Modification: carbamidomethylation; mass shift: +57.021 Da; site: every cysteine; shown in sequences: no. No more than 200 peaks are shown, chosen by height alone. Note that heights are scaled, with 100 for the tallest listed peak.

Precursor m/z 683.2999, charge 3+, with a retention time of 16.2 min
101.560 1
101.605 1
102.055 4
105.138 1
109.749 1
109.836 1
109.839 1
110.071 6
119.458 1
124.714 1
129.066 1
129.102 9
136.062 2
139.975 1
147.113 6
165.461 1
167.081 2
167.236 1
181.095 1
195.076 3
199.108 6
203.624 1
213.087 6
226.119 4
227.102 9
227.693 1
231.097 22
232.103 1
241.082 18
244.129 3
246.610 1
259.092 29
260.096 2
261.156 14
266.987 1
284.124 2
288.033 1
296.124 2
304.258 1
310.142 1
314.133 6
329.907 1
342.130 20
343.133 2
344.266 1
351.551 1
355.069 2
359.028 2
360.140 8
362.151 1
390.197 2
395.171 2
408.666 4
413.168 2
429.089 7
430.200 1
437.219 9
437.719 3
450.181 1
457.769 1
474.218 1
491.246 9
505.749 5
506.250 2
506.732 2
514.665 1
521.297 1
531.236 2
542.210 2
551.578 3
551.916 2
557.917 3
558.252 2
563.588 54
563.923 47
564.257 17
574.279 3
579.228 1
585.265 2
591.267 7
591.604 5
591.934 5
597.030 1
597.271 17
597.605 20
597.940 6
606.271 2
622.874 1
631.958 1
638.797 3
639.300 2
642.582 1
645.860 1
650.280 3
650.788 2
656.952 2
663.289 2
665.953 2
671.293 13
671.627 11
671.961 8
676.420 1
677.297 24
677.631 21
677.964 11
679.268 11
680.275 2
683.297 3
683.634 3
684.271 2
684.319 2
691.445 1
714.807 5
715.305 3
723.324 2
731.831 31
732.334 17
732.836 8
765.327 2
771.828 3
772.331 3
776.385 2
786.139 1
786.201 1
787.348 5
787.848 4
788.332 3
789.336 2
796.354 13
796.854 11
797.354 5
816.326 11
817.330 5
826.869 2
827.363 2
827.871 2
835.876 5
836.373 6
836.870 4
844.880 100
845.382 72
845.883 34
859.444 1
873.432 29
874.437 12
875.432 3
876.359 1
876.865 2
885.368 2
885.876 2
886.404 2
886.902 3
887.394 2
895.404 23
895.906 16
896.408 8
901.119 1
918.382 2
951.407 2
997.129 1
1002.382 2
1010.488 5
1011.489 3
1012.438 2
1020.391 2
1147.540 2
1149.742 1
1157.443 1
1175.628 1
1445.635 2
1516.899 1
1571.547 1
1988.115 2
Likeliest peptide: EETPEGEEHHPVADTENK (99%)
PTMs: none
Theoretical neutral mass: 2046.8767 Da
Precursor error: +0.6 ppm
Share of listed intensity explained: 74%
Species: Homo sapiens
Observed mass: 2046.878 Da
Order not fixed by the main ion series: G6-E7, V12-A13
Ion assignments:
102.055 a1+
110.071 imm(H)
129.102 y1-H2O+
147.113 y1+
181.095 int TP-H2O
199.108 int TP
227.102 int PE
231.097 a2+
232.103 a2+ M+1
241.082 b2-H2O+
244.129 y2-NH3+
259.092 b2+
260.096 b2+ M+1
261.156 y2+
284.124 int PEG
342.130 b3-H2O+
343.133 b3-H2O+ M+1
360.140 b3+
390.197 y3+
413.168 int PEGE
437.219 y8++
437.719 y8++ M+1
474.218 y4-NH3+
491.246 y4+
505.749 y9++
506.250 y9++ M+1
542.210 int PEGEE
563.588 y15+++
563.923 y15+++ M+1
564.257 y15+++ M+2
574.279 y10++
579.228 b10-H2O++
597.271 y16+++
597.605 y16+++ M+1
597.940 y16+++ M+2
606.271 y5+
638.797 y11++
639.300 y11++ M+1
679.268 int PEGEEH
680.275 int PEGEEH M+1
683.297 precursor+++
683.634 precursor+++ M+1
723.324 y13-NH3++
731.831 y13++
732.334 y13++ M+1
732.836 y13++ M+2
776.385 y7+
787.348 y14-H2O++
787.848 y14-H2O++ M+1
796.354 y14++
796.854 y14++ M+1
797.354 y14++ M+2
835.876 y15-H2O++
836.373 y15-NH3++
836.870 y15-NH3++ M+1
844.880 y15++
845.382 y15++ M+1
845.883 y15++ M+2
873.432 y8+
874.437 y8+ M+1
875.432 y8+ M+2
885.368 b16-H2O++
885.876 b16-H2O++ M+1
886.404 y16-H2O++
886.902 y16-H2O++ M+1
895.404 y16++
895.906 y16++ M+1
896.408 y16++ M+2
1010.488 y9+
1011.489 y9+ M+1
1020.391 b9-H2O+
1147.540 y10+
1157.443 b10-H2O+
1445.635 y13-NH3+

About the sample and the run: The sample is from Homo sapiens. The sample: clinical group: histologically normal; time: adult; material: adrenal gland; extract: basic reversed-phase peptide fractionation; method: basic reversed-phase fractionation, LTQ Orbitrap Velos; fraction: 04. Dissociation method: HCD.